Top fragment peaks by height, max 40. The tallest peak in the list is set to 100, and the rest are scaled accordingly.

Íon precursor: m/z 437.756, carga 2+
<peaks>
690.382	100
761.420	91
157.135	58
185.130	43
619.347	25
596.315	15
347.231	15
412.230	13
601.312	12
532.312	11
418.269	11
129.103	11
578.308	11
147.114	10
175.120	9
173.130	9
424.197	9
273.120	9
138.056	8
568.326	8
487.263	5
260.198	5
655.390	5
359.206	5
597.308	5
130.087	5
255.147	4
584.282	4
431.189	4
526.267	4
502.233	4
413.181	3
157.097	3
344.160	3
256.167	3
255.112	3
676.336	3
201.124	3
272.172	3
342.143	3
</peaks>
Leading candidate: IAASNASLK 99%
Modified residues: none | Elemental formula: C37H67N11O13 | Monoisotopic mass: 873.4920 Da | Explained intensity: 74% | Bond coverage: 8 of 8 | Neutral mass: 873.497 Da
Explained peaks: 147.11 y1+ | 260.20 y2+ | 347.23 y3+ | 418.27 y4+ | 532.31 y5+ | 619.35 y6+ | 690.38 y7+ | 761.42 y8+ | 185.13 b2+ | 256.17 b3+ | 129.10 y1-H2O+ | 130.09 y1-NH3+ | 201.12 y4-NH3++ | 597.31 b7-H2O+ | 157.14 a2+ | 255.11 ASN-H2O internal | 273.12 ASN internal | 344.16 AASN internal

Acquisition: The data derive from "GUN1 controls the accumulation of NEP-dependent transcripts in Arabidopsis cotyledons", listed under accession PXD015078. This one is from Arabidopsis thaliana. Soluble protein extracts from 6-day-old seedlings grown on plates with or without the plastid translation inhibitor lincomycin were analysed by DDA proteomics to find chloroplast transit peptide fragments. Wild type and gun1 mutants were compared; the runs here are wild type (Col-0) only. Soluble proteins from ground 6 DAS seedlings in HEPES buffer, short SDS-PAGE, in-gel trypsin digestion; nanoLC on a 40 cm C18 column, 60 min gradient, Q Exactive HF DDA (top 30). Proteolysis was carried out with trypsin.